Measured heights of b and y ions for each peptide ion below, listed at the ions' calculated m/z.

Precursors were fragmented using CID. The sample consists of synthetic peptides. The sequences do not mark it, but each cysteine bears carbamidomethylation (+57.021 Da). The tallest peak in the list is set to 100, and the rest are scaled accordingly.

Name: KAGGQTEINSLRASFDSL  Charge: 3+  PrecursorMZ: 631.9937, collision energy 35
200.139 <1>[b_2]  219.134 <6>[y_2]  257.161 <1>[b_3]  272.148 <1>[b_6^2]  314.182 <1>[b_4]
334.161 <4>[y_3]  393.211 <2>[b_8^2]  398.203 <1>[y_7^2]  442.241 <1>[b_5]  450.233 <2>[b_9^2]
454.745 <1>[y_8^2]  481.229 <8>[y_4]  493.749 <3>[b_10^2]  498.261 <1>[y_9^2]  543.289 <3>[b_6]
550.291 <6>[b_11^2]  555.283 <2>[y_10^2]  568.261 <5>[y_5]  611.825 <3>[y_11^2]  639.298 <2>[y_6]
663.860 <19>[b_13^2]  672.331 <5>[b_7]  676.346 <1>[y_12^2]  707.376 <72>[b_14^2]  780.910 <61>[b_15^2]
785.415 <5>[b_8]  795.400 <5>[y_7]  819.410 <1>[y_15^2]  838.424 <60>[b_16^2]  847.921 <2>[y_16^2]
881.940 <100>[b_17^2]  883.439 <31>[y_17^2]  899.458 <2>[b_9]  908.484 <2>[y_8]  986.490 <1>[b_10]
995.516 <1>[y_9]  1099.574 <1>[b_11]  1109.559 <1>[y_10]  1222.643 <1>[y_11]

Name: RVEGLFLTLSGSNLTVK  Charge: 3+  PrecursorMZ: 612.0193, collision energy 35
193.113 <1>[b_3^2]  221.624 <1>[b_4^2]  246.181 <7>[y_2]  256.177 <1>[b_2]  278.166 <1>[b_5^2]
287.682 <1>[y_5^2]  331.198 <1>[y_6^2]  347.229 <17>[y_3]  351.700 <1>[b_6^2]  385.219 <2>[b_3]
403.224 <4>[y_8^2]  408.242 <10>[b_7^2]  442.241 <4>[b_4]  458.766 <27>[b_8^2]  460.313 <14>[y_4]
510.290 <9>[y_10^2]  515.308 <47>[b_9^2]  555.325 <6>[b_5]  558.824 <96>[b_10^2]  566.832 <3>[y_11^2]
574.356 <18>[y_5]  587.335 <9>[b_11^2]  630.851 <21>[b_12^2]  640.366 <1>[y_12^2]  661.388 <23>[y_6]
687.872 <9>[b_13^2]  696.909 <6>[y_13^2]  702.393 <15>[b_6]  718.409 <100>[y_7]  725.419 <1>[y_14^2]
744.414 <56>[b_14^2]  794.938 <40>[b_15^2]  805.441 <91>[y_8]  815.477 <16>[b_7]  839.475 <1>[y_16^2]
844.473 <30>[b_16^2]  916.525 <14>[b_8]  918.525 <9>[y_9]  1019.573 <4>[y_10]  1029.609 <2>[b_9]
1116.641 <1>[b_10]  1132.657 <1>[y_11]  1173.663 <1>[b_11]  1260.695 <1>[b_12]  1487.822 <1>[b_14]

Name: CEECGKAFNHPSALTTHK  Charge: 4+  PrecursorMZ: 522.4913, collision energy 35
147.113 <1>[y_1]  193.113 <1>[y_3^2]  200.455 <1>[y_5^3]  224.134 <1>[y_6^3]  243.637 <1>[y_4^2]
253.145 <1>[y_7^3]  284.172 <1>[y_2]  285.496 <1>[y_8^3]  290.081 <8>[b_2]  300.179 <1>[y_5^2]
331.182 <1>[y_9^3]  335.698 <1>[y_6^2]  369.196 <1>[y_10^3]  379.214 <1>[y_7^2]  382.639 <1>[b_6^2]
385.219 <1>[y_3]  411.831 <5>[b_10^3]  418.157 <1>[b_7^2]  418.219 <1>[y_11^3]  419.123 <43>[b_3]
427.740 <100>[y_8^2]  441.898 <3>[y_12^3]  473.192 <7>[b_12^3]  484.597 <3>[y_13^3]  486.267 <16>[y_4]
491.691 <5>[b_8^2]  496.871 <3>[b_13^3]  548.713 <1>[b_9^2]  553.291 <3>[y_10^2]  556.947 <16>[y_15^3]
579.154 <2>[b_4]  599.351 <5>[y_5]  599.962 <44>[y_16^3]  601.931 <1>[b_16^3]  617.242 <43>[b_10^2]
636.175 <3>[b_5]  642.976 <11>[y_17^3]  647.617 <18>[b_17^3]  662.344 <11>[y_12^2]  670.388 <8>[y_6]
709.285 <1>[b_12^2]  726.391 <3>[y_13^2]  744.803 <3>[b_13^2]  754.902 <1>[y_14^2]  757.420 <6>[y_7]
764.270 <2>[b_6]  801.345 <2>[b_14^2]  835.307 <1>[b_7]  851.869 <1>[b_15^2]  854.473 <7>[y_8]
899.439 <1>[y_16^2]  902.393 <5>[b_16^2]  982.376 <1>[b_8]  991.532 <1>[y_9]  1096.419 <3>[b_9]
1105.575 <1>[y_10]  1233.478 <1>[b_10]  1417.562 <1>[b_12]

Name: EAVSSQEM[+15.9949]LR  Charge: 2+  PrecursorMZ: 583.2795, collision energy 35
175.119 <8>[y_1]  201.087 <12>[b_2]  288.203 <17>[y_2]  300.155 <13>[b_3]  346.673 <5>[y_5^2]
387.187 <5>[b_4]  390.189 <4>[y_6^2]  433.705 <51>[y_7^2]  435.238 <21>[y_3]  474.219 <9>[b_5]
483.240 <62>[y_8^2]  518.758 <3>[y_9^2]  564.281 <49>[y_4]  602.278 <4>[b_6]  692.340 <41>[y_5]
731.321 <3>[b_7]  779.372 <59>[y_6]  866.404 <100>[y_7]  878.356 <3>[b_8]  965.472 <10>[y_8]
991.440 <4>[b_9]

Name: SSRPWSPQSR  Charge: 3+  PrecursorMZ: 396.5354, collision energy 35
175.071 <3>[b_2]  175.119 <3>[y_1]  195.608 <1>[y_3^2]  244.135 <100>[y_4^2]  262.151 <7>[y_2]
287.651 <9>[y_5^2]  307.656 <5>[b_5^2]  331.172 <3>[b_3]  351.172 <58>[b_6^2]  380.690 <1>[y_6^2]
390.210 <13>[y_3]  428.225 <1>[b_4]  429.217 <3>[y_7^2]  463.728 <6>[b_8^2]  487.262 <68>[y_4]
507.244 <10>[b_9^2]  507.267 <10>[y_8^2]  550.783 <5>[y_9^2]  574.294 <5>[y_5]  614.305 <5>[b_5]
701.337 <28>[b_6]  760.374 <1>[y_6]  798.389 <1>[b_7]

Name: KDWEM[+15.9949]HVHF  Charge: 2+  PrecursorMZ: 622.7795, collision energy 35
244.129 <4>[b_2]  270.140 <1>[y_4^2]  280.129 <1>[b_4^2]  303.145 <39>[y_2]  343.658 <1>[y_5^2]
402.214 <8>[y_3]  408.179 <1>[y_6^2]  422.176 <1>[b_6^2]  430.208 <2>[b_3]  471.711 <2>[b_7^2]
501.219 <7>[y_7^2]  539.273 <16>[y_4]  540.240 <100>[b_8^2]  558.732 <41>[y_8^2]  559.251 <41>[b_4]
686.308 <17>[y_5]  706.286 <3>[b_5]  815.350 <9>[y_6]  843.345 <12>[b_6]  942.414 <60>[b_7]
1001.430 <19>[y_7]  1079.473 <2>[b_8]  1116.457 <18>[y_8]

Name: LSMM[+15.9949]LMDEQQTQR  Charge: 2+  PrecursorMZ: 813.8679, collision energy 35
303.178 <8>[y_2]  332.164 <2>[b_3]  395.196 <1>[y_6^2]  404.225 <33>[y_3]  479.199 <12>[b_4]
518.230 <1>[y_8^2]  532.284 <34>[y_4]  592.283 <27>[b_5]  648.290 <12>[y_10^2]  660.342 <41>[y_5]
713.810 <47>[y_11^2]  723.324 <21>[b_6]  757.326 <11>[y_12^2]  789.385 <31>[y_6]  838.351 <14>[b_7]
904.412 <100>[y_7]  967.393 <12>[b_8]  1035.452 <88>[y_8]  1095.452 <17>[b_9]  1148.536 <32>[y_9]
1223.510 <22>[b_10]  1295.572 <6>[y_10]  1324.558 <9>[b_11]  1426.612 <1>[y_11]  1452.617 <10>[b_12]
1513.644 <1>[y_12]

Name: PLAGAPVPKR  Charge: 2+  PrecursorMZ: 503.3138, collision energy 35
175.119 <3>[y_1]  211.144 <14>[b_2]  282.181 <10>[b_3]  298.698 <3>[y_5^2]  303.214 <1>[y_2]
334.216 <1>[y_6^2]  339.203 <8>[b_4]  362.727 <2>[y_7^2]  398.245 <32>[y_8^2]  400.267 <11>[y_3]
410.240 <43>[b_5]  416.258 <1>[b_9^2]  454.787 <11>[y_9^2]  499.335 <1>[y_4]  507.293 <1>[b_6]
596.388 <100>[y_5]  606.361 <7>[b_7]  667.425 <7>[y_6]  703.414 <1>[b_8]  724.446 <23>[y_7]
795.484 <49>[y_8]  831.509 <5>[b_9]  908.568 <3>[y_9]

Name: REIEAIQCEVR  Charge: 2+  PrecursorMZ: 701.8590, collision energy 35
274.187 <41>[y_2]  286.151 <4>[b_2]  346.163 <1>[y_5^2]  356.703 <1>[b_6^2]  399.235 <3>[b_3]
403.230 <3>[y_3]  420.732 <2>[b_7^2]  438.224 <1>[y_7^2]  500.748 <8>[b_8^2]  528.278 <29>[b_4]
559.287 <1>[y_9^2]  563.261 <3>[y_4]  565.269 <1>[b_9^2]  599.315 <12>[b_5]  691.319 <6>[y_5]
712.399 <15>[b_6]  804.403 <6>[y_6]  840.457 <23>[b_7]  875.440 <42>[y_7]  1000.488 <7>[b_8]
1004.483 <9>[y_8]  1117.567 <20>[y_9]  1129.531 <100>[b_9]  1228.599 <27>[b_10]  1246.610 <21>[y_10]

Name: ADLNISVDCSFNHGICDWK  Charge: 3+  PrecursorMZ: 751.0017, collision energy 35
300.155 <2>[b_3]  333.192 <4>[y_2]  361.171 <1>[y_5^2]  414.198 <5>[b_4]  448.219 <1>[y_3]
458.211 <1>[y_7^2]  515.232 <1>[y_8^2]  527.282 <16>[b_5]  588.766 <1>[y_9^2]  608.250 <1>[y_4]
614.314 <2>[b_6]  632.282 <1>[y_10^2]  712.298 <3>[y_11^2]  713.383 <3>[b_7]  721.334 <1>[y_5]
737.325 <1>[b_13^2]  769.811 <13>[y_12^2]  778.355 <1>[y_6]  819.345 <12>[y_13^2]  828.410 <1>[b_8]
862.861 <100>[y_14^2]  902.393 <1>[b_16^2]  919.403 <23>[y_15^2]  959.907 <3>[b_17^2]  976.425 <21>[y_16^2]
988.440 <1>[b_9]  1029.457 <1>[y_8]  1032.967 <9>[y_17^2]  1075.472 <1>[b_10]  1090.480 <1>[y_18^2]
1263.557 <1>[y_10]  1336.584 <1>[b_12]  1423.588 <1>[y_11]

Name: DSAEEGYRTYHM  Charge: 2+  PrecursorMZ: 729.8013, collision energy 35
274.103 <2>[b_3]  287.117 <19>[y_2]  403.146 <5>[b_4]  450.181 <4>[y_3]  454.691 <2>[b_8^2]
464.211 <4>[y_7^2]  505.215 <1>[b_9^2]  528.732 <12>[y_8^2]  532.189 <4>[b_5]  551.228 <8>[y_4]
589.210 <3>[b_6]  593.253 <11>[y_9^2]  628.772 <16>[y_10^2]  655.276 <100>[b_11^2]  672.288 <86>[y_11^2]
707.329 <22>[y_5]  752.273 <2>[b_7]  870.393 <10>[y_6]  908.374 <16>[b_8]  927.414 <49>[y_7]
1009.422 <13>[b_9]  1056.457 <26>[y_8]  1172.485 <85>[b_10]  1185.499 <8>[y_9]  1256.536 <2>[y_10]
1309.544 <2>[b_11]  1343.568 <1>[y_11]

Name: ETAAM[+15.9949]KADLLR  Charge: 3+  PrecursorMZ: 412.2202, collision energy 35
144.605 <1>[y_2^2]  258.661 <5>[y_4^2]  288.203 <1>[y_2]  324.655 <3>[b_6^2]  373.172 <9>[b_4]
401.287 <44>[y_3]  417.687 <1>[b_8^2]  474.229 <4>[b_9^2]  502.781 <100>[y_9^2]  516.314 <82>[y_4]
520.207 <2>[b_5]  530.771 <2>[b_10^2]  553.305 <7>[y_10^2]  587.351 <8>[y_5]  648.302 <1>[b_6]
715.446 <1>[y_6]  719.339 <1>[b_7]  834.366 <1>[b_8]  862.482 <1>[y_7]  933.519 <1>[y_8]
947.450 <1>[b_9]  1004.556 <1>[y_9]

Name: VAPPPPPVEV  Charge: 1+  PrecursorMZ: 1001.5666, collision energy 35
365.218 <1>[b_4]  443.250 <1>[y_4]  462.271 <1>[b_5]  540.303 <1>[y_5]  559.324 <1>[b_6]
637.356 <15>[y_6]  656.377 <1>[b_7]  734.408 <4>[y_7]  755.445 <1>[b_8]  831.461 <100>[y_8]
884.488 <2>[b_9]  902.498 <1>[y_9]

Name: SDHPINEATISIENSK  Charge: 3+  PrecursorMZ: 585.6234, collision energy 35
203.066 <1>[b_2]  219.093 <1>[b_4^2]  234.145 <3>[y_2]  239.119 <1>[y_4^2]  332.656 <1>[b_6^2]
339.177 <1>[y_6^2]  340.125 <5>[b_3]  348.188 <10>[y_3]  395.719 <17>[y_7^2]  397.177 <5>[b_7^2]
432.696 <14>[b_8^2]  437.178 <3>[b_4]  446.243 <10>[y_8^2]  477.230 <55>[y_4]  481.761 <2>[y_9^2]
483.220 <26>[b_9^2]  539.762 <63>[b_10^2]  546.283 <4>[y_10^2]  550.262 <8>[b_5]  590.314 <7>[y_5]
603.304 <1>[y_11^2]  639.820 <15>[b_12^2]  664.305 <2>[b_6]  677.346 <100>[y_6]  704.341 <14>[b_13^2]
708.372 <3>[y_13^2]  761.363 <5>[b_14^2]  776.902 <7>[y_14^2]  790.430 <30>[y_7]  793.348 <4>[b_7]
804.879 <3>[b_15^2]  834.415 <2>[y_15^2]  864.385 <10>[b_8]  891.478 <13>[y_8]  962.515 <1>[y_9]
965.432 <15>[b_9]  1078.516 <2>[b_10]  1165.548 <1>[b_11]